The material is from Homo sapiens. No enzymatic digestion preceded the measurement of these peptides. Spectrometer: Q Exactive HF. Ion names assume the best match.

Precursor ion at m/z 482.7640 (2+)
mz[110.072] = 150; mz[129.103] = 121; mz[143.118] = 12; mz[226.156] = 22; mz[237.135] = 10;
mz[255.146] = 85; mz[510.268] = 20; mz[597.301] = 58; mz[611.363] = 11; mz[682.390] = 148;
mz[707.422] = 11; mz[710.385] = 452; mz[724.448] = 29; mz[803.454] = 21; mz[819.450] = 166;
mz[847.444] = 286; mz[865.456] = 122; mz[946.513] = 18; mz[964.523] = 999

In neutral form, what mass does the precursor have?
The value is 963.513 Da, the product of (m/z − 1.00728) and 2.

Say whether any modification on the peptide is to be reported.
Affirmative: cyclisation to pyroglutamate on the N-terminus.

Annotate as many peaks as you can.
255.146 is y2 +HV | 611.363 is y5 +RSI | 724.448 is y6 +I | 510.268 is b4 | 597.301 is b5 +S | 710.385 is b6 +I | 847.444 is b7 +H | 237.135 is y2-H2O | 707.422 is y6-NH3 | 682.390 is a6 | 819.450 is a7 | 964.523 is precursor | 110.072 is imm H

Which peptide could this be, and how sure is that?
[Gln->pyro-Glu]-QEIRSIHV
Chance of being right: 99%

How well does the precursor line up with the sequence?
The m/z calculates to 482.7642, so the error is -0.3 ppm.

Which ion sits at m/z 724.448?
The peak at m/z 724.448 is assigned to y6, which represents the last 6 residues (IRSIHV), charge 1+.

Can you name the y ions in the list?
y2, y5 and y6.